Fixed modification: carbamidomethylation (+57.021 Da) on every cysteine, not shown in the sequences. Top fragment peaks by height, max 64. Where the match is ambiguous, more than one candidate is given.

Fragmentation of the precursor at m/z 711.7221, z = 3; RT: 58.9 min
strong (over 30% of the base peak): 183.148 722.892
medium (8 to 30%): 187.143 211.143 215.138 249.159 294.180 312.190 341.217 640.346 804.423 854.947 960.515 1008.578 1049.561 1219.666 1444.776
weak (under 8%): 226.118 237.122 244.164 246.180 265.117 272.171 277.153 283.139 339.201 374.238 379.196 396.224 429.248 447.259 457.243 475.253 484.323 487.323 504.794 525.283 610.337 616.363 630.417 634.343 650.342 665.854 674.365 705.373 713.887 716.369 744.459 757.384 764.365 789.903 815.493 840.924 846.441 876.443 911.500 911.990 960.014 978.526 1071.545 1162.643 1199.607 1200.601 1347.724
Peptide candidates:
1. LTPITYPQGLAM(diox)AKEIGAVK	probable, 90%
PTMs: dioxidation on M12 | Monoisotopic mass: 2132.1551 Da | Bonds covered: 16 of 19 | Protein match: Ras-related C3 botulinum toxin substrate 1 (Rac1, P63001) | Protein positions: 134-153 | Protein's organism: Mus musculus | Precursor neutral mass: 2132.144 Da
Peak labels:
| m/z | ion |
|---|---|
| 246.180 | y2 |
| 374.238 | y4 |
| 487.323 | y5 |
| 244.164 | y5^2 |
| 616.363 | y6 |
| 744.459 | y7 |
| 815.493 | y8 |
| 978.526 | y9 |
| 1049.561 | y10 |
| 525.283 | y10^2 |
| 1162.643 | y11 |
| 1219.666 | y12 |
| 610.337 | y12^2 |
| 1347.724 | y13 |
| 674.365 | y13^2 |
| 1444.776 | y14 |
| 722.892 | y14^2 |
| 804.423 | y15^2 |
| 854.947 | y16^2 |
| 960.014 | y18^2 |
| 640.346 | y18^3 |
| 215.138 | b2 |
| 312.190 | b3 |
| 960.515 | y9-H2O |
| 665.854 | y13-NH3^2 |
| 713.887 | y14-H2O^2 |
| 846.441 | y16-NH3^2 |
| 294.180 | b3-H2O |
| 187.143 | a2 |
| 183.148 | PI-CO internal |
| 211.143 | PI internal |
| 226.118 | PQ internal |
| 237.122 | TY-CO internal |
| 265.117 | TY internal |
| 283.139 | PQG internal |
| 341.217 | IGAV internal |
| 396.224 | PQGL internal |
| 475.253 | PITY internal |

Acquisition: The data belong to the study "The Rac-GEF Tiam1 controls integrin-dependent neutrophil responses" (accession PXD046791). The sample material stems from Mus musculus. Sample details: material: neutrophils; treatment: fMLP; bait GST-Rac1-G15A; extract: GST-Rac1-G15A pull-down, high-pH reversed-phase fractions. Proteins were digested with trypsin. Mass spectrometer Orbitrap Fusion Lumos, fragmentation HCD.